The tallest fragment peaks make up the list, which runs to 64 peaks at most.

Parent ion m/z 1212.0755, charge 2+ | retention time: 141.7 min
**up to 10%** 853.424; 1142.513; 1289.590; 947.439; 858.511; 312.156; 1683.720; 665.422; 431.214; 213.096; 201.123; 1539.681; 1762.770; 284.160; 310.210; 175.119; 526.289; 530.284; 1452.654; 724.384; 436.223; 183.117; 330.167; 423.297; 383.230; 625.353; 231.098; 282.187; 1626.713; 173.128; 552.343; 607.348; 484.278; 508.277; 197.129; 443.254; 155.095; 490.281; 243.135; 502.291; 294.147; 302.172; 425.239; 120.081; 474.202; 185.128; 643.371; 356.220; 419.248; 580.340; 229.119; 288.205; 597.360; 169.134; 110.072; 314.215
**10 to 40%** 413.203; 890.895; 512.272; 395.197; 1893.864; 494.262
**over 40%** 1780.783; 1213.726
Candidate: ETVTVLPGSSYFSSDESFAMIR [confident]
Modifications: none | Chemical formula: C107H163N25O37S | Source protein: Succinyl-CoA:3-ketoacid-coenzyme A transferase (OXCT1, Q5F3M8) | Organism: Gallus gallus | Observed mass: 2422.136 Da | Residues the ladder does not order: E1-T2, S13-D15, S17-F18
Peak identities: 120.081 imm. F; 173.128 internal-TV-CO; 175.119 y1; 201.123 internal-TV; 231.098 b2; 288.205 y2; 302.172 a3; 310.210 internal-VLP; 312.156 b3-H2O; 330.167 b3; 413.203 b4-H2O; 419.248 y3; 431.214 b4; 490.281 y4; 502.291 a5; 512.272 b5-H2O; 530.284 b5; 625.353 b6-H2O; 643.371 b6; 724.384 y6; 853.424 y7; 890.895 y16 2+; 947.439 y17 2+; 1142.513 y10; 1289.590 y11; 1452.654 y12; 1539.681 y13; 1626.713 y14; 1683.720 y15; 1762.770 y16-H2O; 1780.783 y16; 1893.864 y17

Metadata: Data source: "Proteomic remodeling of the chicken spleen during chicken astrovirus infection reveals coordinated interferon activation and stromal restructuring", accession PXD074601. Sample species: Gallus gallus. Spleen homogenized in SDS buffer, FASP digestion with trypsin/LysC after TCEP reduction and MMTS alkylation; nanoAcquity UPLC RP-18 160 min gradient, Q Exactive, data-dependent top-12 MS/MS, label-free quantification. Recorded for this sample: strain: specific-pathogen-free White Leghorn; material: spleen; time: 4 days post-infection. Protein digestion was performed with trypsin. Instrument | Q Exactive.